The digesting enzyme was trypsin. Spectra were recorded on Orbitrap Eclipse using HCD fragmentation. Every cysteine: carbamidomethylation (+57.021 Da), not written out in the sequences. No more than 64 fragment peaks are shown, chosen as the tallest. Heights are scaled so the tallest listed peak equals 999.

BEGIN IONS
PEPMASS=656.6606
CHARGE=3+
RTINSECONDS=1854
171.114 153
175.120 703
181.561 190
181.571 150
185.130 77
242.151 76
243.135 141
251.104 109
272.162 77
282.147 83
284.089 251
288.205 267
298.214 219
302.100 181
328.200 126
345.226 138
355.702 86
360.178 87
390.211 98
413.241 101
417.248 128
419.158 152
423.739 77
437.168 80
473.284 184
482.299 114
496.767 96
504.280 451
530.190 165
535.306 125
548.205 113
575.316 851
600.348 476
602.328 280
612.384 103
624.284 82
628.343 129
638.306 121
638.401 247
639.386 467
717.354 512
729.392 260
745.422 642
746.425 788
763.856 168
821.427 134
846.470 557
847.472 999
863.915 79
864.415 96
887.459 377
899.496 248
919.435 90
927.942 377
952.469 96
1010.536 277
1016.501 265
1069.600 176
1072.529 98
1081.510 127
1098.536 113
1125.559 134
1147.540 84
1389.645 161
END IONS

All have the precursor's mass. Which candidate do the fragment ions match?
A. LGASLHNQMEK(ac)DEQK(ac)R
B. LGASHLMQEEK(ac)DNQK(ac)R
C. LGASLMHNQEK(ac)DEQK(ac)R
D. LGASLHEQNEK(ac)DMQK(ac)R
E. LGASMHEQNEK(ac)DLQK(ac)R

Answer: A
A count of matched b and y ions gives 18 for A, 8 for B, 14 for C, 10 for D and 7 for E.

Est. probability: 0.90
Marked peaks: y1 at 175.120 | y2 at 345.226 | y3 at 473.284 | y4 at 602.328 | y5 at 717.354 | y6 at 887.459 | y7 at 1016.501 | y8 at 1147.540 | y9(2+) at 638.306 | y10 at 1389.645 | y11(2+) at 763.856 | y13(2+) at 863.915 | y15(2+) at 927.942 | b2 at 171.114 | b3 at 242.151 | b8 at 821.427 | b9 at 952.469 | b10 at 1081.510 | y2-NH3 at 328.200 | y15-NH3(2+) at 919.435 | int ASL at 272.162 | y13(2+) iso1 at 864.415